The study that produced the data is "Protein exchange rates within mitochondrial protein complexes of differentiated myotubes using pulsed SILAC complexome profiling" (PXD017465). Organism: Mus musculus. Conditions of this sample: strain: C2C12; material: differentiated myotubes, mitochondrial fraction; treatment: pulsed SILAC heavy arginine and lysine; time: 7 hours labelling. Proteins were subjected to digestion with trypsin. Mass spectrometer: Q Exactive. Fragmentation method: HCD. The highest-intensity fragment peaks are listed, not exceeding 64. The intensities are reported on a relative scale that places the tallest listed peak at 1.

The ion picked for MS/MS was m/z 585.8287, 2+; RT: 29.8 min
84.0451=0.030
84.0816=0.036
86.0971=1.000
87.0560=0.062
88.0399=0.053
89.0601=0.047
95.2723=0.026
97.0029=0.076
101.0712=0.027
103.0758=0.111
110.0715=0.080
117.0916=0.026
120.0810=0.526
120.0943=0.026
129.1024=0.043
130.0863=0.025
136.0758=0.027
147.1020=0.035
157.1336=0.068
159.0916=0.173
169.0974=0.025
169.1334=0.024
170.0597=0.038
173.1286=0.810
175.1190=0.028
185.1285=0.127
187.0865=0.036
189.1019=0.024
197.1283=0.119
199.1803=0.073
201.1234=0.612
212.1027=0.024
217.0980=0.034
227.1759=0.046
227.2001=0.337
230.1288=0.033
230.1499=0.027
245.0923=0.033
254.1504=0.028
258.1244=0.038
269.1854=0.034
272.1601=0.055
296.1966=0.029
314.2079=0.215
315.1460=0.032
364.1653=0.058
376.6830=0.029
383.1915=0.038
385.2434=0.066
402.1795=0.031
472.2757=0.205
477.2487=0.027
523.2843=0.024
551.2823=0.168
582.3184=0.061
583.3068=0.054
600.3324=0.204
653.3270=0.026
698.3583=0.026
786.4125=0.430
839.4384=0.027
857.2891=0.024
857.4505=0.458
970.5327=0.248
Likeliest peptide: SLLAWQSLSR[Label:13C(6)15N(4)]
P(correct): 0.99
Modifications: a heavy SILAC label on R10
Mass error: -0.3 ppm
Explained intensity: 67%
Neutral mass: 1169.643 Da
Peaks accounted for: 185.1285 y1; 272.1601 y2; 472.2757 y4; 600.3324 y5; 857.4505 y7; 970.5327 y8; 201.1234 b2; 314.2079 b3; 385.2434 b4; 786.4125 b7; 254.1504 y2-H2O; 582.3184 y5-H2O; 583.3068 y5-NH3; 839.4384 y7-H2O; 296.1966 b3-H2O; 173.1286 a2; 199.1803 internal LL-CO; 227.1759 internal LL; 230.1288 internal AW-CO; 258.1244 internal AW; 315.1460 internal WQ; 402.1795 internal WQS; 84.0451 immonium Q-NH3; 86.0971 immonium L/I; 101.0712 immonium Q; 159.0916 immonium W